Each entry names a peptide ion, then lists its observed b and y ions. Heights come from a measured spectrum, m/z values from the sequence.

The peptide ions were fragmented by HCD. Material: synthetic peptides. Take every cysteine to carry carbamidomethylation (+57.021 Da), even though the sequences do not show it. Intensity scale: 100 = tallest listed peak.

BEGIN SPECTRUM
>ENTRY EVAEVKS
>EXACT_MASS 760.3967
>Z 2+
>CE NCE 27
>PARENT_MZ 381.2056
# MZ	I (%)	label
106.050	22	y1
229.118	12	b2
234.145	82	y2
267.150	21	y5 2+
300.155	14	b3
316.684	2	y6 2+
333.213	79	y3
462.256	35	y4
533.293	100	y5
632.361	3	y6
END SPECTRUM

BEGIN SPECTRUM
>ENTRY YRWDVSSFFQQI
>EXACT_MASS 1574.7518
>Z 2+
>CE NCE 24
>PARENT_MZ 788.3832
# MZ	I (%)	label
260.160	45	y2
388.219	20	y3
521.243	8	b8 2+
535.287	12	y4
594.777	16	b9 2+
658.807	29	b10 2+
720.346	39	b5
722.836	60	b11 2+
807.378	20	b6
856.420	9	y7
894.410	15	b7
1041.479	76	b8
1188.547	70	b9
1316.606	100	b10
END SPECTRUM

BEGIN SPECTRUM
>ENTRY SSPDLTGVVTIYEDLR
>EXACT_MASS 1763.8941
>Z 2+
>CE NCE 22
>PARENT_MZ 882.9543
# MZ	I (%)	label
175.071	1	b2
175.119	2	y1
288.203	6	y2
387.151	3	b4
403.230	3	y3
500.235	12	b5
532.273	5	y4
601.283	12	b6
658.304	3	b7
689.882	1	y12 2+
695.336	21	y5
757.373	16	b8
795.922	100	y14 2+
808.420	8	y6
839.438	3	y15 2+
856.441	12	b9
909.468	28	y7
957.489	4	b10
1008.536	37	y8
1070.573	4	b11
1107.604	7	y9
1164.626	29	y10
1233.636	2	b12
1265.674	25	y11
1362.679	1	b13
1378.758	3	y12
1477.706	1	b14
1493.785	1	y13
1590.837	1	y14
END SPECTRUM

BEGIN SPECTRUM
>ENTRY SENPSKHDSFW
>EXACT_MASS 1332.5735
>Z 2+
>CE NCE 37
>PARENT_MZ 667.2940
# MZ	I (%)	label
205.097	60	y1
217.082	100	b2
331.125	17	b3
352.166	21	y2
439.198	3	y3
448.199	12	b8 2+
491.715	10	b9 2+
502.235	17	y8 2+
559.257	2	y9 2+
643.305	2	b6
691.283	33	y5
819.378	11	y6
895.390	11	b8
906.410	14	y7
982.422	6	b9
1003.463	31	y8
1117.506	5	y9
1129.491	3	b10
END SPECTRUM

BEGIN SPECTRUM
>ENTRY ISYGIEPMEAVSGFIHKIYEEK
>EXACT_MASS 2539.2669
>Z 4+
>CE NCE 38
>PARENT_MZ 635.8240
# MZ	I (%)	label
147.113	37	y1
201.123	39	b2
276.155	39	y2
405.198	15	y3
421.208	34	b4
473.753	14	y7 2+
534.292	9	b5
568.261	43	y4
632.340	22	y10 2+
663.335	37	b6
675.856	100	y11 2+
681.345	42	y5
725.390	34	y12 2+
760.388	15	b7
760.909	44	y13 2+
809.440	46	y6
825.430	41	y14 2+
890.951	19	y15 2+
891.428	20	b8
939.477	24	y16 2+
946.499	54	y7
1059.583	20	y8
1350.705	34	y11
END SPECTRUM

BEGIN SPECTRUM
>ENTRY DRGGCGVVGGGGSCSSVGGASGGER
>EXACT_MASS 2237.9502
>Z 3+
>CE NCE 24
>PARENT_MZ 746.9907
# MZ	I (%)	label
175.119	4	y1
418.204	3	y4
505.237	9	y5
558.746	2	b13 2+
576.274	3	y6
603.230	3	b6
633.295	21	y7
682.278	3	b15 2+
690.317	100	y8
702.299	38	b7
719.802	15	y17 2+
725.794	10	b16 2+
769.337	12	y18 2+
775.328	8	b17 2+
789.385	21	y9
801.367	34	b8
847.382	3	y20 2+
858.389	10	b9
876.417	16	y10
915.410	8	b10
963.449	21	y11
972.432	4	b11
1116.485	10	b13
1123.480	7	y12
1276.516	3	b14
1450.580	3	b16
END SPECTRUM

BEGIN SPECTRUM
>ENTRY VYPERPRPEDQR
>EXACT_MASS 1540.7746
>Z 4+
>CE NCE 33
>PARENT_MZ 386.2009
# MZ	I (%)	label
175.119	12	y1
263.139	3	b2
303.178	90	y2
322.654	2	y5 2+
351.856	12	y8 3+
394.871	2	y9 3+
418.204	3	y3
427.222	100	y10 3+
449.230	11	y7 2+
481.576	49	y11 3+
489.234	51	b4
527.281	2	y8 2+
547.247	2	y4
591.802	1	y9 2+
640.329	1	y10 2+
644.300	12	y5
END SPECTRUM

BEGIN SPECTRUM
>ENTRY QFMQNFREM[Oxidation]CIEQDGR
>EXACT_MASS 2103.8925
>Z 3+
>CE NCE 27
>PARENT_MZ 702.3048
# MZ	I (%)	label
175.119	4	y1
232.140	41	y2
276.134	21	b2
347.167	5	y3
407.175	13	b3
475.226	15	y4
604.269	46	y5
614.766	4	b9 2+
655.285	35	y10 2+
717.353	13	y6
728.819	44	y11 2+
785.840	67	y12 2+
849.870	49	y13 2+
877.383	12	y7
915.390	100	y14 2+
988.924	13	y15 2+
END SPECTRUM

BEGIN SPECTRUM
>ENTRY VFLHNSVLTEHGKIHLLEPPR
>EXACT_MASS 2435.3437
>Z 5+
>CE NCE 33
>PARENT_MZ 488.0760
# MZ	I (%)	label
175.119	50	y1
247.144	11	b2
272.172	22	y2
369.224	100	y3
431.251	18	y7 2+
432.923	17	y11 3+
497.287	11	b4
498.267	53	y4
509.619	9	y13 3+
547.314	20	y14 3+
580.337	20	y15 3+
609.341	20	b16 3+
611.351	78	y5
647.362	20	y17 3+
648.880	24	y11 2+
693.048	15	y18 3+
713.402	12	y12 2+
724.435	26	y6
763.926	20	y13 2+
820.468	18	y14 2+
861.494	18	y7
END SPECTRUM

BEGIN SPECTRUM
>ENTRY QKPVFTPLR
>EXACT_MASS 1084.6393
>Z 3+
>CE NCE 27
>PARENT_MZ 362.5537
# MZ	I (%)	label
175.119	18	y1
193.132	19	y3 2+
227.145	1	b4 2+
243.655	3	y4 2+
257.161	1	b2
288.203	11	y2
300.679	1	b5 2+
351.203	10	b6 2+
354.214	1	b3
385.256	100	y3
415.250	3	y7 2+
453.282	2	b4
456.271	1	b8 2+
479.298	1	y8 2+
486.303	24	y4
600.350	2	b5
633.372	11	y5
732.440	2	y6
829.493	4	y7
END SPECTRUM